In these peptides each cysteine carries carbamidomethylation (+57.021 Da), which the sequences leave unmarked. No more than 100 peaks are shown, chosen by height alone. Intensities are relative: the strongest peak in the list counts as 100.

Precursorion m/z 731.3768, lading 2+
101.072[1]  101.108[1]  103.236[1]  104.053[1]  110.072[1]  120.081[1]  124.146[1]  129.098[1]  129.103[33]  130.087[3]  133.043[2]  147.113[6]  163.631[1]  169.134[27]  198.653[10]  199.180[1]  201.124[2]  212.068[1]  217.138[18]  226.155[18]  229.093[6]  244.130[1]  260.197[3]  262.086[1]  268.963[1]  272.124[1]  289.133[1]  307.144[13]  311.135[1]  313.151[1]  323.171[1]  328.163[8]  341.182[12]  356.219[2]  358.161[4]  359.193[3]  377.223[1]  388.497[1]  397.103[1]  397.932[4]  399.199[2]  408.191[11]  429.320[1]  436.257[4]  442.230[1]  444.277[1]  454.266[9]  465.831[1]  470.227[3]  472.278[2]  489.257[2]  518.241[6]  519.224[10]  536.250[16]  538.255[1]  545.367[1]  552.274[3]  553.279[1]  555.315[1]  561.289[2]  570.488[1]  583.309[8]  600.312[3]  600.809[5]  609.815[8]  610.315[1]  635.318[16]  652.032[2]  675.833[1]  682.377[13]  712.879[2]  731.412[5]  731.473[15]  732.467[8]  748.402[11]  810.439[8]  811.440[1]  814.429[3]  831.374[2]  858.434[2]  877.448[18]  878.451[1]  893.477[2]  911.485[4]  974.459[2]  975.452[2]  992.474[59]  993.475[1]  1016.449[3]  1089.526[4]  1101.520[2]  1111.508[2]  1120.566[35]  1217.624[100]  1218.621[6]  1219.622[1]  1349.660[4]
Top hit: LMPKDELVQTCK
Estimated confidence: 99%
Mods: only the fixed ones; Precursor mass error: +1.6 ppm; Intensity explained: 69%; Cleavages seen: 10 of 11; Protein: Ornithine carbamoyltransferase (argI, A0A0B7GUI7); Location: 191-202; Neutral mass: 1460.739 Da; Residues whose order the peaks leave open: L1-M2
Labelled peaks: 101.072 = Imm-Q | 101.108 = Imm-K | 104.053 = Imm-M | 129.103 = y1-H2O | 130.087 = y1-NH3 | 133.043 = Imm-C(cam) | 147.113 = y1 | 217.138 = a2 | 226.155 = int(PK) | 244.130 = int(KD) | 262.086 = int(TC) | 289.133 = y2-H2O | 307.144 = y2 | 341.182 = int(PKD) | 358.161 = int(DEL) | 408.191 = y3 | 470.227 = int(PKDE) | 518.241 = y4-H2O | 519.224 = y4-NH3 | 536.250 = y4 | 552.274 = y9-NH3++ | 583.309 = int(PKDEL) | 600.312 = y10-H2O++ | 635.318 = y5 | 682.377 = int(PKDELV) | 748.402 = y6 | 877.448 = y7 | 878.451 = y7 isotope | 974.459 = y8-H2O | 992.474 = y8 | 993.475 = y8 isotope | 1120.566 = y9 | 1217.624 = y10 | 1218.621 = y10 isotope | 1219.622 = y10 2nd isotope

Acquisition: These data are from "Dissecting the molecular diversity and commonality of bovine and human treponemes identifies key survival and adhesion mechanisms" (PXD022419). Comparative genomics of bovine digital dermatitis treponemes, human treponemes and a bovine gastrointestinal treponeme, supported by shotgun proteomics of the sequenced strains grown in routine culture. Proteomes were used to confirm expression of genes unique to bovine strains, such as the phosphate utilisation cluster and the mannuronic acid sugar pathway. Experimental condition: organism: Treponema phagedenis; material: cell pellet. The protease here was trypsin. For these measurements the instrument was Q Exactive.